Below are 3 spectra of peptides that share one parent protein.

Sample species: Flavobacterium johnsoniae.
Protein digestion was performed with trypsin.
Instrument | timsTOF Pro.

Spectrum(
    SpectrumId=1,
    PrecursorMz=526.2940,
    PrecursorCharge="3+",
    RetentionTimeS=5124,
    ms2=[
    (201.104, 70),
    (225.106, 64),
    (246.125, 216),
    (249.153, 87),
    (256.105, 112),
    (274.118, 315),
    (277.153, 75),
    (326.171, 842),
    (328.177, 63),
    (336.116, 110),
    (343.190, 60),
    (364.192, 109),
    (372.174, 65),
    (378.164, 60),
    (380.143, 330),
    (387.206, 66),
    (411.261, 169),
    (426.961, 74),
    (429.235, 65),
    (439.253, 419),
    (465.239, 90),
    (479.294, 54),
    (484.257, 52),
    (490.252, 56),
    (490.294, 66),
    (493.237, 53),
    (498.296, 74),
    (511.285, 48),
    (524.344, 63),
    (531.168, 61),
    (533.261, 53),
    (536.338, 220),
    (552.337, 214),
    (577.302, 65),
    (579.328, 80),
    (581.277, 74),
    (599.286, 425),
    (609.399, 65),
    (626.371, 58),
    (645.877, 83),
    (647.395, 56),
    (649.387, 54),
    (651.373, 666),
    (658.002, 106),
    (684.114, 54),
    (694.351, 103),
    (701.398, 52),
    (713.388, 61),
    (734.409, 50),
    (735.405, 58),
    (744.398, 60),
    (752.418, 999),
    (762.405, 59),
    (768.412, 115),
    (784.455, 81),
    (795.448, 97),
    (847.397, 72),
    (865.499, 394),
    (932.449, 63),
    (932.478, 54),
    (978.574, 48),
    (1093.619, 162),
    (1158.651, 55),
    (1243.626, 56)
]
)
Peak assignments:
536.338  y4
651.373  y5
752.418  y6
865.499  y7
978.574  y8
1093.619  y9
274.118  b2
484.257  b4
599.286  b5
734.409  y6-18
735.405  y6-17
256.105  b2-18
581.277  b5-18
694.351  b6-18
246.125  a2
277.153  internal YI
326.171  internal PLD
380.143  internal TDY
439.253  internal PLDL
552.337  internal PLDLL
Assignment: SWPLDLLTDYIIK [0.99]

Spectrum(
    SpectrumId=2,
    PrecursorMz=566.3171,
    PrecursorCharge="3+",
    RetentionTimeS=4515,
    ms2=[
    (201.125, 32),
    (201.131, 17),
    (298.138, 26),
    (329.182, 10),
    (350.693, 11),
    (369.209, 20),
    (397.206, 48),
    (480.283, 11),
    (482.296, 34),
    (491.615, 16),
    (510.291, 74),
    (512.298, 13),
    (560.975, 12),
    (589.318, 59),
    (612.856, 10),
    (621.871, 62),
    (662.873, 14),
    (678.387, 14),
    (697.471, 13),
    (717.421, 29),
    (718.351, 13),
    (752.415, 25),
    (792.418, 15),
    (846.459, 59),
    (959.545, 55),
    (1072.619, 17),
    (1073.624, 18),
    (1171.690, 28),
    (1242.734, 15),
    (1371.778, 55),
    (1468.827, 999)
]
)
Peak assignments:
589.318  y5
717.421  y6
846.459  y7
959.545  y8
1072.619  y9
1171.690  y10
1242.734  y11
621.871  y11^2
1371.778  y12
1468.827  y13
329.182  y3-18
350.693  y6-17^2
201.125  a2
298.138  internal PEA
397.206  internal PEAV
510.291  internal PEAVL
1073.624  y9 13C
Assignment: DIPEAVLIEKLEEAK [0.99]

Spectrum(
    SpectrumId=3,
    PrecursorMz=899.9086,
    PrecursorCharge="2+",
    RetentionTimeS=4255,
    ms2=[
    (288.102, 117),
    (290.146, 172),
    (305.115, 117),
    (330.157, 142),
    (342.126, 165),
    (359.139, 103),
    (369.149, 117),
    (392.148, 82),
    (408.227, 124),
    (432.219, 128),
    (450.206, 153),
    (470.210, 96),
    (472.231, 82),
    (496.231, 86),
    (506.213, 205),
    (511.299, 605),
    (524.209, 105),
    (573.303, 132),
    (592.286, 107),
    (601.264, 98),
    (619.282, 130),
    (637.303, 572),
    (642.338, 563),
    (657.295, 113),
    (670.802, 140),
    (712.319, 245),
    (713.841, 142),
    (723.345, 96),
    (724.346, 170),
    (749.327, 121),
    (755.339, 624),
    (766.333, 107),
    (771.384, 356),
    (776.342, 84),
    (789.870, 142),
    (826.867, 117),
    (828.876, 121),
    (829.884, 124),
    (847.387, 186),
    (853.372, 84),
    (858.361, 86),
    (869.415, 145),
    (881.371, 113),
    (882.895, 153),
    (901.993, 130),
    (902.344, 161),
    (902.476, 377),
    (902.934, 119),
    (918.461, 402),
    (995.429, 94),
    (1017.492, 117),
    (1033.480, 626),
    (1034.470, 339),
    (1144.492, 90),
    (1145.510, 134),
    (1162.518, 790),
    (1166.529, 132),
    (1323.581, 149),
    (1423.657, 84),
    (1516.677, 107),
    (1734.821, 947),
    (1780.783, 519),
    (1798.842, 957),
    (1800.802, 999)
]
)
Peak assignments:
511.299  y4
642.338  y5
771.384  y6
918.461  y7
1033.480  y8
1162.518  y9
755.339  y12^2
828.876  y13^2
290.146  b3
524.209  b5
637.303  b6
766.333  b7
881.371  b8
826.867  b14^2
1144.492  y9-18
1145.510  y9-17
723.345  y12-64^2
506.213  b5-18
573.303  b6-64
619.282  b6-18
853.372  a8
392.148  internal EDF
496.231  internal MNLH
Assignment: AAFSM[Oxidation]LEDFEMNLHK [0.99]

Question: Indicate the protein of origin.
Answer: Regulator of cell morphogenesis and NO signaling (SAMN05444388_11232, A0A1M6ZMF3).

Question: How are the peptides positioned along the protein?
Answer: DIPEAVLIEKLEEAK (46-60), SWPLDLLTDYIIK (72-84), AAFSMLEDFEMNLHK (205-219).

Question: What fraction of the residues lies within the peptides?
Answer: The peptides include 43 of the 243 residues of the protein (18%).